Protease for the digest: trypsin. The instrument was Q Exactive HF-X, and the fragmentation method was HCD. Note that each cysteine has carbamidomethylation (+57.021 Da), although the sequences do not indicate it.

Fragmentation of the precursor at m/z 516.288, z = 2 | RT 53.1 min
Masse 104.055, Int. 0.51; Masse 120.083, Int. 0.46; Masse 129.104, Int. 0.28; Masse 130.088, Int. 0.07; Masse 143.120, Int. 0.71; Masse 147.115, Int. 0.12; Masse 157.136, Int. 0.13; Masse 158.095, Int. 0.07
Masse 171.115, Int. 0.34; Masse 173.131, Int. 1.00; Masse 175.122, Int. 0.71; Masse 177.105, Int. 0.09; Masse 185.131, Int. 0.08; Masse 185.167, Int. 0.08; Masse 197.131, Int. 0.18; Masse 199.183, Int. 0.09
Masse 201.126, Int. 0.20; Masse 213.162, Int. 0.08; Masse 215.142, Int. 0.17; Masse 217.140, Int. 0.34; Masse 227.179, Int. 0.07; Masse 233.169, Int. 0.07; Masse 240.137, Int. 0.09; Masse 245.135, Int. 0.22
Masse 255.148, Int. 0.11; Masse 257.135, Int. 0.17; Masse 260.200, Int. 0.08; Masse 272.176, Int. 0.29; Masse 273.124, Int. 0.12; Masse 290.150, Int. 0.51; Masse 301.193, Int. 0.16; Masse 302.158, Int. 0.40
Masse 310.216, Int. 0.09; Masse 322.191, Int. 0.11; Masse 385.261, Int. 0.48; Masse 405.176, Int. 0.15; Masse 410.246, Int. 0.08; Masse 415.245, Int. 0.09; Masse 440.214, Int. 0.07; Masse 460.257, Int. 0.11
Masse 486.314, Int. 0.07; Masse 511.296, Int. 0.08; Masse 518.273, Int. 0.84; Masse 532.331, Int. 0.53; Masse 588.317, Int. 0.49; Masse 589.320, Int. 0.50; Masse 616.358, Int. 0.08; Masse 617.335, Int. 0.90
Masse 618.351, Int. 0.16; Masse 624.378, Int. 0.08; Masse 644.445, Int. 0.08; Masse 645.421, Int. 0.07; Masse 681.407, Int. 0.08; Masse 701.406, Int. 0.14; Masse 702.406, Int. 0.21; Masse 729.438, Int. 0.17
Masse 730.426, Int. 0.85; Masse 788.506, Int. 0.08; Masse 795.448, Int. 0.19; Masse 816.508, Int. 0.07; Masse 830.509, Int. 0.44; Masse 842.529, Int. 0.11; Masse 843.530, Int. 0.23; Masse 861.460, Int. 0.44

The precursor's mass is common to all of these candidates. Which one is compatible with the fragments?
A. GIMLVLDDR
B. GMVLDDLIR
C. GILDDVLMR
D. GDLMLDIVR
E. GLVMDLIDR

Best fit: A
The matched b and y ions number 8 for A, 1 for B, 3 for C, 1 for D and 4 for E.

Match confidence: 0.99
Ions assigned: immonium M (104.055); a2 (143.120); y1-NH3 (158.095); b2 (171.115); y1 (175.122); y2-NH3 (273.124); y2 (290.150); b3 (302.158); y3 (405.176); b4 (415.245); y5 (617.335); y6 (730.426); y7 (861.460)